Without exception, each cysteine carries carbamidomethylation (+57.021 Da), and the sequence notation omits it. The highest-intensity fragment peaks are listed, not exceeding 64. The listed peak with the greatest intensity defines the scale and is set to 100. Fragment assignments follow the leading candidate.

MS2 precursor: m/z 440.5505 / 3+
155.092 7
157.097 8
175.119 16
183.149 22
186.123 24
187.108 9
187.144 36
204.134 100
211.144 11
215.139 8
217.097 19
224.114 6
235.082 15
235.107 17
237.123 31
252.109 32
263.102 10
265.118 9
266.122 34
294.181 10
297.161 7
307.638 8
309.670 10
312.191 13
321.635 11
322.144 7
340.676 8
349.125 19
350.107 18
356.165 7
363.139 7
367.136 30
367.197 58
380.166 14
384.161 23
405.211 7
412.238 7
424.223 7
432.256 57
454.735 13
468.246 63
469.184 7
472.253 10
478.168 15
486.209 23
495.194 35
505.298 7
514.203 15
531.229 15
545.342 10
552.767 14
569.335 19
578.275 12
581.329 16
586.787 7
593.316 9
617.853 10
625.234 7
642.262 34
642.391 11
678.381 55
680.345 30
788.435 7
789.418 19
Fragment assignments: 186.123 is y2-H2O, 187.108 is y2-NH3, 204.134 is y2, 235.107 is a2, 263.102 is b2, 294.181 is internal-PLT-H2O, 312.191 is internal-PLT, 321.635 is b5++, 367.136 is internal-DNH, 367.197 is y3, 380.166 is internal-NHQ, 468.246 is y4, 472.253 is y8++, 486.209 is a4, 495.194 is internal-DNHQ, 514.203 is b4, 581.329 is y5, 586.787 is y10++, 625.234 is b5-NH3, 642.262 is b5, 678.381 is y6, 788.435 is y7-H2O, 789.418 is y7-NH3
Interpretation: FDNHQPLTYGK
Estimated confidence: 99%
Chemical formula: C60H86N16O18; Theoretical neutral mass: 1318.6306 Da; Mass error: -0.7 ppm; Bonds covered: 9 of 10; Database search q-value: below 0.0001; Taxon: Ruegeria pomeroyi; Observed mass: 1318.630 Da
Likely co-fragmented peptide: SPQRPNPIGLSR (3+, m/z 441.25): 175.119 is y1, 432.256 is y4, 545.342 is y5, 642.391 is y6, 680.345 is b6

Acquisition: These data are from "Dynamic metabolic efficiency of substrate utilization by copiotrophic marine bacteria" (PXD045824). The study's record names Alteromonas macleodii and Ruegeria pomeroyi DSS-3. Conditions of this sample: strain: DSS-3; material: cells; medium: acetate. Proteins were digested with trypsin. Instrument used: Orbitrap Fusion.